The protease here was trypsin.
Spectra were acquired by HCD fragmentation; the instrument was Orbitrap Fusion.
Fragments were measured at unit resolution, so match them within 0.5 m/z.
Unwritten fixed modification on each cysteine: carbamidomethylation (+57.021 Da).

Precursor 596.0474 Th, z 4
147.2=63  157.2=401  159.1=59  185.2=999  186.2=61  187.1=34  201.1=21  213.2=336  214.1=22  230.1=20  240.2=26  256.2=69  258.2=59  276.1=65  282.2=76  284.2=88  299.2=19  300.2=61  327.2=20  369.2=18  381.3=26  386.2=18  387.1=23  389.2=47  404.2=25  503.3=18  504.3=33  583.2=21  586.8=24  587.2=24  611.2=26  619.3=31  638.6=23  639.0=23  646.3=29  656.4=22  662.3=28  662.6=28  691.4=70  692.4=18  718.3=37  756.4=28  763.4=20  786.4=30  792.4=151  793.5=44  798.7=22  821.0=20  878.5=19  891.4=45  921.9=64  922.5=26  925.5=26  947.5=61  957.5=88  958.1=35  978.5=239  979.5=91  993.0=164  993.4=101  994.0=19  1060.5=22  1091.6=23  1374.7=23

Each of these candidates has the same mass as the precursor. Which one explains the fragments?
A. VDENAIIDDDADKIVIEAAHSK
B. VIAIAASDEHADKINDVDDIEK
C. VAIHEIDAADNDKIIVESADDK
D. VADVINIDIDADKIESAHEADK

It's B: VIAIAASDEHADKINDVDDIEK.

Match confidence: very strong
What each peak is: 147.2 (y1+); 185.2 (a2+); 213.2 (b2+); 256.2 (a3+); 258.2 (y2-H2O+); 276.1 (y2+); 284.2 (b3+); 389.2 (y3+); 504.3 (y4+); 619.3 (y5+); 756.4 (y13++); 821.0 (y14++); 921.9 (y16++); 947.5 (y8+); 957.5 (y17++); 993.0 (y18++); 1374.7 (y12+)